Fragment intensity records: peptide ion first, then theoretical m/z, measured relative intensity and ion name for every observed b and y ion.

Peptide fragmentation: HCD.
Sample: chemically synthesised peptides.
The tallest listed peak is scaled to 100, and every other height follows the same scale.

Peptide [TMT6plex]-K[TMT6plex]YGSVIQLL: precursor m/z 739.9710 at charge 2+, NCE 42
132.102 (8) = y1
245.186 (5) = y2
447.776 (100) = b4(2+)
497.310 (96) = b5(2+)
553.852 (44) = b6(2+)
587.428 (12) = b1
617.882 (31) = b7(2+)
750.491 (2) = b2
807.513 (4) = b3
894.545 (16) = b4
993.613 (14) = b5
1106.697 (6) = b6
1234.756 (2) = b7

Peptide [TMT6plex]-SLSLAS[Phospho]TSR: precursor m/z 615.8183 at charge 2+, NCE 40
175.119 (100) = y1
262.151 (16) = y2
317.202 (54) = b1
363.199 (16) = y3
430.286 (31) = b2
517.318 (70) = b3
630.402 (47) = b4
701.440 (15) = b5

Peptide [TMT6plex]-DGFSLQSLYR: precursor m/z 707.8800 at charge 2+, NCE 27
175.119 (79) = y1
338.182 (11) = y2
345.197 (100) = b1
402.219 (14) = b2
451.266 (6) = y3
538.298 (10) = y4
549.287 (22) = b3
636.319 (18) = b4
666.357 (7) = y5
749.403 (13) = b5
779.441 (4) = y6
866.473 (9) = y7
877.462 (12) = b6
964.494 (12) = b7
1013.541 (3) = y8
1070.563 (23) = y9
1077.578 (14) = b8

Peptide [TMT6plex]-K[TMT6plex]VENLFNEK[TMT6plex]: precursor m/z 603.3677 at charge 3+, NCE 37
294.218 (18) = b1(2+)
343.752 (13) = b2(2+)
376.276 (39) = y1
408.273 (52) = b3(2+)
465.295 (100) = b4(2+)
505.318 (25) = y2
521.837 (63) = b5(2+)
587.428 (9) = b1
595.371 (32) = b6(2+)
619.361 (56) = y3
652.392 (21) = b7(2+)
686.497 (3) = b2
716.914 (12) = b8(2+)
766.430 (34) = y4
815.539 (5) = b3
879.514 (8) = y5
929.582 (9) = b4
993.557 (8) = y6
1042.666 (5) = b5
1122.599 (4) = y7
1189.734 (3) = b6
1221.668 (4) = y8
1303.777 (1) = b7
1432.820 (1) = b8

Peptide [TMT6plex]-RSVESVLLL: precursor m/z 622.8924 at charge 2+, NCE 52
132.102 (13) = y1
245.186 (12) = y2
351.211 (93) = b4(2+)
386.271 (28) = b1
394.727 (60) = b5(2+)
444.261 (8) = b6(2+)
473.303 (10) = b2
544.370 (13) = y5
572.372 (8) = b3
673.413 (26) = y6
701.414 (60) = b4
788.446 (54) = b5
859.513 (100) = y8
887.515 (13) = b6

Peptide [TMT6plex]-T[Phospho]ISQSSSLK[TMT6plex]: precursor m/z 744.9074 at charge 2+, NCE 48
376.276 (100) = y1
411.184 (18) = b1
489.360 (29) = y2
576.392 (23) = y3
663.424 (17) = y4
750.456 (18) = y5
878.514 (4) = y6
965.547 (10) = y7
1078.631 (4) = y8

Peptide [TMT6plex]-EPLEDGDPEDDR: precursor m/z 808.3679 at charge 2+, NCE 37
175.119 (26) = y1
290.146 (44) = y2
359.213 (42) = b1
405.173 (8) = y3
456.266 (4) = b2
569.350 (5) = b3
631.268 (100) = y5
698.392 (6) = b4
803.317 (10) = y7
813.419 (13) = b5
870.441 (2) = b6
918.344 (2) = y8
985.468 (35) = b7
1047.386 (1) = y9
1160.470 (1) = y10
1257.523 (10) = y11
1326.590 (3) = b10
1441.617 (1) = b11